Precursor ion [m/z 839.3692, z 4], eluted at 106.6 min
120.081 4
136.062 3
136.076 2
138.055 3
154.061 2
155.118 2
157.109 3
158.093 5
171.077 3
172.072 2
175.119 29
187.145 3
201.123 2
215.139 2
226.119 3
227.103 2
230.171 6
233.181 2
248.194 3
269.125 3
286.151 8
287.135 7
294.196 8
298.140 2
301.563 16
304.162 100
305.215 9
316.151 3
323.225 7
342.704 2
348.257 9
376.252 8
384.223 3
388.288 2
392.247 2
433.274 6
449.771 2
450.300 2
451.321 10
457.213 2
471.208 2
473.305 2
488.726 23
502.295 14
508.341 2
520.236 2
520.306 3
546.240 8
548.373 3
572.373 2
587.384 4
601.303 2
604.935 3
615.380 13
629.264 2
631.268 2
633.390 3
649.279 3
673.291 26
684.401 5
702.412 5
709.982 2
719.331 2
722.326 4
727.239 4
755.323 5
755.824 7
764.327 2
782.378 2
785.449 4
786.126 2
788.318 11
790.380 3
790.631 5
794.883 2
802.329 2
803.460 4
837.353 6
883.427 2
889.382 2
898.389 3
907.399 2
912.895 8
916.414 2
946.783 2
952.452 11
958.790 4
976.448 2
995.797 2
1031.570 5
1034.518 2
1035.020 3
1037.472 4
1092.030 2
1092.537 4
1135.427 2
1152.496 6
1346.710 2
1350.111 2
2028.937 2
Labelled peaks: 175.119 y_1+ | 304.162 y_2+ | 520.236 y_4+ | 649.279 y_5+ | 976.448 y_8+ | 488.726 y_8++ | 546.240 y_9++ | 376.252 b_1+ | 433.274 b_2+ | 520.306 b_3+ | 633.390 b_4+ | 157.109 y_1-H2O+ | 158.093 y_1-NH3+ | 286.151 y_2-H2O+ | 287.135 y_2-NH3+ | 631.268 y_5-H2O+ | 502.295 b_3-H2O+ | 615.380 b_4-H2O+ | 702.412 b_5-H3PO4+ | 782.378 b_5-H2O+ | 803.460 b_6-H3PO4+ | 883.427 b_6-H2O+ | 1031.570 b_8-H3PO4+ | 1346.710 b_11-H3PO4+ | 348.257 a_1+ | 172.072 int(GN) | 187.145 int(TL-CO) | 201.123 int(SI) | 215.139 int(TL) | 298.140 int(LDS-H2O) | 316.151 int(LDS) | 457.213 int(GNRE) | 120.081 immonium F | 136.076 immonium Y | 305.215 cleaved tag
Possible peptides:
* (tmtpro)-AGSIS(ph)TLDSLDFARYS(ph)DDGNRETDER | 0.45
* (tmtpro)-AGSIS(ph)TLDSLDFARY(ph)SDDGNRETDER | 0.30
* (tmtpro)-AGS(ph)ISTLDSLDFARY(ph)SDDGNRETDER | 0.05
* (tmtpro)-AGSIS(ph)TLDS(ph)LDFARYSDDGNRETDER | 0.05
Too few site-determining ions to place the modification firmly.
Taxon: Mus musculus

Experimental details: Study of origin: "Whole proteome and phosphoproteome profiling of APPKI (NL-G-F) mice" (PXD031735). This one is from Mus musculus. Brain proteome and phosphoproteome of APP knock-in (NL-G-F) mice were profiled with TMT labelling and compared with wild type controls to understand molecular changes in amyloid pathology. Brains lysed, digested, labeled with 16 TMT tags and pooled; basic pH RP fractionation, 95% phosphopeptide enrichment and 5% whole proteome; nano-LC 2.5 h (proteome) or 4 h (phospho) gradient on Q Exactive HF. Sample details: material: brain. Digestion: trypsin. Setup: Q Exactive HF, HCD.